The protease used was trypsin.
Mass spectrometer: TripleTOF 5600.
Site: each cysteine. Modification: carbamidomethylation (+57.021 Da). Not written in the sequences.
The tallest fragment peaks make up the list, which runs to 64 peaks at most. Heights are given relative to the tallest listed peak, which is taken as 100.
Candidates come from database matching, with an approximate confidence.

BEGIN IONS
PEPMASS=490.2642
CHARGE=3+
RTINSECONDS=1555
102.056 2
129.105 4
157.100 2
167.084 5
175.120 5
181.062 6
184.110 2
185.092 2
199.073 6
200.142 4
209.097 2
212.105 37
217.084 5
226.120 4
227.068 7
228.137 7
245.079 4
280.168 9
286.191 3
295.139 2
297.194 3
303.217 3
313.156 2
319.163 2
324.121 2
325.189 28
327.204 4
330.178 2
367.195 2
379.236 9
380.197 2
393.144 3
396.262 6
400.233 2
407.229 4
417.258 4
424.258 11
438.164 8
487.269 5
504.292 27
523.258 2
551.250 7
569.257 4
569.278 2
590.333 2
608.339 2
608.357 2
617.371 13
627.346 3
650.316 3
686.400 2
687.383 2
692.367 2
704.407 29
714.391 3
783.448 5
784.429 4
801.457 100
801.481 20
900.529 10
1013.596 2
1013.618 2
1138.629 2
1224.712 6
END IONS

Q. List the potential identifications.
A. EDPNLVPSISNKR
P(correct): 0.99

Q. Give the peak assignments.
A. a1 = 102.056; internal PS-CO = 157.100; internal PS-H2O = 167.084; y1 = 175.120; internal PN-CO = 184.110; internal PS = 185.092; internal NL-CO = 200.142; internal PN = 212.105; a2 = 217.084; b2-H2O = 227.068; internal NL = 228.137; b2 = 245.079; y2-NH3 = 286.191; y2 = 303.217; b3-H2O = 324.121; internal PNL = 325.189; internal NLV = 327.204; internal SNK = 330.178; y3-NH3 = 400.233; y3 = 417.258; internal PNLV = 424.258; b4-H2O = 438.164; y4-NH3 = 487.269; y4 = 504.292; b5-H2O = 551.250; b5 = 569.257; internal PNLVPS = 608.339; y5 = 617.371; internal PSISNK = 627.346; b6-H2O = 650.316; y6-H2O = 686.400; y6-NH3 = 687.383; y6 = 704.407; y7-H2O = 783.448; y7-NH3 = 784.429; y7 = 801.457; y8 = 900.529; y9 = 1013.618; y11 = 1224.712